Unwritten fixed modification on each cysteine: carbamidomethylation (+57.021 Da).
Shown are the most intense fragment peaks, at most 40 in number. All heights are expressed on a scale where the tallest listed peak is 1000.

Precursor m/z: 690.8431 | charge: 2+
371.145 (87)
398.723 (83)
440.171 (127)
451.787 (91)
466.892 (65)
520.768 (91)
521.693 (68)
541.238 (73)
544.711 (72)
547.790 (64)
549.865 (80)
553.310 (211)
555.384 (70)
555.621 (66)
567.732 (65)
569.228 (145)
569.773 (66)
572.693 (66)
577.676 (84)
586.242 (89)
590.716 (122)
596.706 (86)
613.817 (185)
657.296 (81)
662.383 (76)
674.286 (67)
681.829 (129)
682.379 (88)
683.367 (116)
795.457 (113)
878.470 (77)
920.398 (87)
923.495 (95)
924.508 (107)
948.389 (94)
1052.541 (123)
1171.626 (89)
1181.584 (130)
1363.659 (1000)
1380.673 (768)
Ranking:
- QAEEQIEHLQR: 99%
Modified residues: none
Precursor mass error: -5.6 ppm
Matched intensity: 33%
Cleavages seen: 5 of 10
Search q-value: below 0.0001
Organism: Bos taurus
Residues the ladder does not order: Q1-A2, I6-E7, H8-R11
Labelled peaks:
* 1380.673 = precursor+
* 553.310 = y4+
* 1181.584 = y9+
* 681.829 = precursor-H2O++
* 440.171 = b4-H2O+
* 1052.541 = y8+
* 923.495 = y7+
* 948.389 = b8-NH3+
* 586.242 = b5+

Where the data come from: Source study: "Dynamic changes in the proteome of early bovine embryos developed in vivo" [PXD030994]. The sample comes from Bos taurus. Recorded for this sample: strain: Holstein (donor dams); material: pooled embryos; setting: developed in vivo; time: blastocyst. enzyme=trypsin. The experiment used timsTOF Pro as its mass spectrometer.